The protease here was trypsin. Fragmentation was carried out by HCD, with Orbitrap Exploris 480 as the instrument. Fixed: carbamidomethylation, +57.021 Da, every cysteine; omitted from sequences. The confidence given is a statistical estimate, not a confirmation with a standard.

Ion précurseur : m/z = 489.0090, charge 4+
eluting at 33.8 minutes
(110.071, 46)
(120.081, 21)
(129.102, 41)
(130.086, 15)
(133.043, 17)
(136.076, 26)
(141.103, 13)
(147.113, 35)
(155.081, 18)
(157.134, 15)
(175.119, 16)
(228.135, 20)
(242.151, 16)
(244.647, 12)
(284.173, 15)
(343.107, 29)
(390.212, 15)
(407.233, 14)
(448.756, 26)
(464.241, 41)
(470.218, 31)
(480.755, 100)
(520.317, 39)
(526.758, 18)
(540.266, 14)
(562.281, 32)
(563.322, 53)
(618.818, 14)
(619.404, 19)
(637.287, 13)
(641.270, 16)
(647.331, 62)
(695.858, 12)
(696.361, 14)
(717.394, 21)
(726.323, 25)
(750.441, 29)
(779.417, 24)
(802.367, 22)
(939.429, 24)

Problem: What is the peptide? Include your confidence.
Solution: KLYTGPGLAIHCMQVHK
Match confidence: 99%
Alternatives: nothing close

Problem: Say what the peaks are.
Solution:
110.071	imm(H)
129.102	y1-H2O
130.086	y1-NH3
133.043	imm(C(cam))
136.076	imm(Y)
147.113	y1
155.081	internal GP
228.135	internal QV
242.151	internal GLA
244.647	b4-H2O^2+
284.173	y2
407.233	b8-NH3^2+
464.241	y12^3+
470.218	y7^2+
526.758	y8^2+
562.281	y9^2+
563.322	b5
618.818	y10^2+
647.331	y11^2+
695.858	y12^2+
696.361	y12^2+ 13C
717.394	b7
802.367	y6
939.429	y7

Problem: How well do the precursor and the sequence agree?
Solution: The computed m/z is 489.0104; the error is therefore -2.8 ppm.

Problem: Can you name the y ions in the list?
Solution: y1, y2, y6, y7, y8, y9, y10, y11 and y12.